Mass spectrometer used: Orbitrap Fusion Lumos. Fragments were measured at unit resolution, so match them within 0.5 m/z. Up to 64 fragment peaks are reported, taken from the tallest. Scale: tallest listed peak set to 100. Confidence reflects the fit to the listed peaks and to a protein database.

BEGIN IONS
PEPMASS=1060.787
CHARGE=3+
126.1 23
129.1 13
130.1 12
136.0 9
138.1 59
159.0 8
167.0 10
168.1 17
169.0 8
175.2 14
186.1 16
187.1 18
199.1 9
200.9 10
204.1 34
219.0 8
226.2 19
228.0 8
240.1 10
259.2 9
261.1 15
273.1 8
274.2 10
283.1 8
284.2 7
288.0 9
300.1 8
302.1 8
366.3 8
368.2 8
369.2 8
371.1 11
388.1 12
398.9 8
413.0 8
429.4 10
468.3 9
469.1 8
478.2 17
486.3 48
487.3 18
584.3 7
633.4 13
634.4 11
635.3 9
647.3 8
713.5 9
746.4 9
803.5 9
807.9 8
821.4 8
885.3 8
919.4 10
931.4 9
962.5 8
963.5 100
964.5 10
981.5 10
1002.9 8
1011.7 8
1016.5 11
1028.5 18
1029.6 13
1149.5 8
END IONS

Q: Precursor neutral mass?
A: 3179.339 Da. Working: subtract the proton mass 1.00728 from the m/z, then multiply by 3.

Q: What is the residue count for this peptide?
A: Length: 29 residues.

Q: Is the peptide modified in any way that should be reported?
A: Yes, it has oxidation on M16 and phosphorylation on T19.

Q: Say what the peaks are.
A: 204.1 [y2], 261.1 [y3], 486.3 [y5], 633.4 [y6], 746.4 [y7], 803.5 [y8], 931.4 [y9], 1028.5 [y10], 187.1 [b2], 300.1 [b3], 584.3 [b10++], 129.1 [y1-H2O], 186.1 [y2-H2O], 468.3 [y5-H2O], 807.9 [y16-H3PO4++], 1149.5 [b10-H2O], 159.0 [a2], 487.3 [y5 13C], 1029.6 [y10 13C]

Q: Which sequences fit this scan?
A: GELEHSQQEEDGEEAM[Oxidation]VGT[Phospho]PQGLFPQGGK
Confidence: 0.90
Competing matches: GELEHS[Phospho]QQEEDGEEAM[Oxidation]VGTPQGLFPQGGK (0.10)
The doubt is over which residue is modified.

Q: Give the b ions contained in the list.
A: b2, b3 and b10.

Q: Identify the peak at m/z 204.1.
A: The peak at m/z 204.1 is y2: the last 2 residues (GK), charge 1+.